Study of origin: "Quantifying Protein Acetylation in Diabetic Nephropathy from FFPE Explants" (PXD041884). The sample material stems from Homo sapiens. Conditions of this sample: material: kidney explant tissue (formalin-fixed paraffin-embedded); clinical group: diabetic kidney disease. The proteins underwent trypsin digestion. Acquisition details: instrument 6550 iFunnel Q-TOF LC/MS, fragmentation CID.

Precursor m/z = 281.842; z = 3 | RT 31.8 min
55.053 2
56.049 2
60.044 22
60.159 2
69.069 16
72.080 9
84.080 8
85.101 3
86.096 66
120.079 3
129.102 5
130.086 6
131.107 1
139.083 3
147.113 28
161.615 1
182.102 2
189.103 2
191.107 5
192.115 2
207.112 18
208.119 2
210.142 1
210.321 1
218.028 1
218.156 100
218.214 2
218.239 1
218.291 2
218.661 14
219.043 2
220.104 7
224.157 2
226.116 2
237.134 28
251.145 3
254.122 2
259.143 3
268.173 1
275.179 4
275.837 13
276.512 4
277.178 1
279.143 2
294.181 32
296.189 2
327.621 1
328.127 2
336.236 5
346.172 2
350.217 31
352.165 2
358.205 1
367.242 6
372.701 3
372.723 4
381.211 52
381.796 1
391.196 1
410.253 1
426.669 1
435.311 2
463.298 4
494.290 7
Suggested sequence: VHIISFK
Probability correct: 99%
Mods: none; Monoisotopic mass: 842.5014 Da; Matched intensity: 58%; Bonds covered: 6 of 6; Source protein: Glycine amidinotransferase, mitochondrial (GATM, P50440); Location: 291-297; Taxon: Homo sapiens; Precursor neutral mass: 842.504 Da; Residues the ladder does not order: none
Matched peaks: 147.113 y1 | 294.181 y2 | 381.211 y3 | 191.107 y3^2 | 494.290 y4 | 372.723 y6^2 | 237.134 b2 | 350.217 b3 | 463.298 b4 | 129.102 y1-H2O | 130.086 y1-NH3 | 139.083 y2-NH3^2 | 182.102 y3-H2O^2 | 275.837 p-H2O^3 | 60.044 immonium S | 72.080 immonium V | 84.080 immonium K-NH3 | 86.096 immonium L/I | 120.079 immonium F